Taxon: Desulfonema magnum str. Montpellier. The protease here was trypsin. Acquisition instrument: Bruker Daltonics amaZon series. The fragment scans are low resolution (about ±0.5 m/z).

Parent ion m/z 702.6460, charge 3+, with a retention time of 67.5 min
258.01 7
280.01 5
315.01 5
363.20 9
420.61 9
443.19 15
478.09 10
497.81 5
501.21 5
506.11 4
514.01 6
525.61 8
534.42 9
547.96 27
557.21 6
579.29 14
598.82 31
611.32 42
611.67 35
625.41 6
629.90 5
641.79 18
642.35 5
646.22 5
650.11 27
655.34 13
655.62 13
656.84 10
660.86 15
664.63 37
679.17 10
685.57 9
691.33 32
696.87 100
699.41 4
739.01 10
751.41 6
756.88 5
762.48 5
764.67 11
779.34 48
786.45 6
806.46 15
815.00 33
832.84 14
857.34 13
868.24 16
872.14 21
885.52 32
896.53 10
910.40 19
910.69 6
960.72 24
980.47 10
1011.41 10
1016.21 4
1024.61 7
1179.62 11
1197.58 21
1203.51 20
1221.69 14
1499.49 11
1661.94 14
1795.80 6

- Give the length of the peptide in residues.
  19 residues in total.

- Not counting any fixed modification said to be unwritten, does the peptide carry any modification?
  Nope.

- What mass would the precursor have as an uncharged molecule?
  2104.916 Da, found by subtracting 1.00728 from the m/z and multiplying the difference by 3.

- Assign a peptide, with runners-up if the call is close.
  {"ANEEGERVPLTMAETDSEK": 0.99}

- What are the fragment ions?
  315.01 [b3], 363.20 [y3], 443.19 [b8++], 478.09 [y4], 501.21 [b5], 506.11 [y9++], 579.29 [y5], 598.82 [b11++], 611.32 [y11++], 655.62 [b12-H2O++], 660.86 [y12++], 664.63 [b12++], 679.17 [y18+++], 696.87 [prec-H2O+++], 739.01 [y13++], 762.48 [y7-NH3], 764.67 [b14++], 779.34 [y7], 786.45 [b7], 815.00 [b15++], 857.34 [a8], 885.52 [b8], 896.53 [y16++], 910.40 [y8], 980.47 [b18++], 1011.41 [y9], 1179.62 [b11-NH3], 1221.69 [y11]